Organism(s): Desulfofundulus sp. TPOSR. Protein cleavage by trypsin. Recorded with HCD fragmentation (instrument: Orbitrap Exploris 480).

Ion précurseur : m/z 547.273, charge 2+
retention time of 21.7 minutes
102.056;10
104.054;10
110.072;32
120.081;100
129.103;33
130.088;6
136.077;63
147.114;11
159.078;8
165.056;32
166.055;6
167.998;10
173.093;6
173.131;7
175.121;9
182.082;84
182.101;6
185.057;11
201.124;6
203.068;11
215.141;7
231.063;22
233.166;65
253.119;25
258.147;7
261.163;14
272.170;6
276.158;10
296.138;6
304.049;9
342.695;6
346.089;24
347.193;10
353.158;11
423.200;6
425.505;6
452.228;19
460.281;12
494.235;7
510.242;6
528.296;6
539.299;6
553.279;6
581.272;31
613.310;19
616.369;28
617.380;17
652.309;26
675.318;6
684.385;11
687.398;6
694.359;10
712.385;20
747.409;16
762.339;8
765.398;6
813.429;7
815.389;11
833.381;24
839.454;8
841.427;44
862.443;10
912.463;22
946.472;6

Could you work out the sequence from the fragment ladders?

The precursor ion at m/z 547.273 carries charge 2+, so its neutral mass is 1092.531 Da.

Beginning at water plus a proton (19.018), read the y ions from the C-terminus:
y1 182.082: +163.064 = Y
y2 253.119: +71.037 = A
y 675.318: +422.199 = a stretch of undetermined residues
y 762.339: +87.021 = S
y 833.381: +71.042 = A
y 946.472: +113.091 = L/I
Last y ion to MH+: 147.07 = F

The b series goes from the N-terminus, and its starting value is a proton (1.007):
b2 261.163: +260.156 = a gap that may be F + L/I (this step gives no order)
b 613.310: +352.147 = a stretch of undetermined residues
b 712.385: +99.075 = V
b 841.427: +129.042 = E
b 912.463: +71.036 = A
Taking water and the last b ion from MH+ leaves 163.07 = Y

Given the precursor mass, the b ion at 613.310 and the y ion at 675.318 break bonds that are 194.08 apart: a gap that may be G + H (this step gives no order)

Putting the steps together: FLAS[194.08 Da]VEAY. This is not a full sequence. Read L as L or I.

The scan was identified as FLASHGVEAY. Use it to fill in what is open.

194.08: HG, 194.080 by calculation
Its calculated mass is 1092.524 Da, and the precursor gives 1092.531.

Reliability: 99%
Assignments: immonium F (120.081) | y1 (182.082) | a2 (233.166) | immonium Y (136.077) | b8 (841.427) | immonium H (110.072) | y2 (253.119) | y8 (833.381) | b9 (912.463) | b7 (712.385) | b6 (613.310) | b2 (261.163) | internal ASHG (353.158) | a7 (684.385) | y8-H2O (815.389) | b7-H2O (694.359) | immonium E (102.056) | internal AS (159.078) | y7 (762.339) | a8 (813.429) | internal ASH (296.138) | y9 (946.472) | internal HGVE (423.200) | y6 (675.318)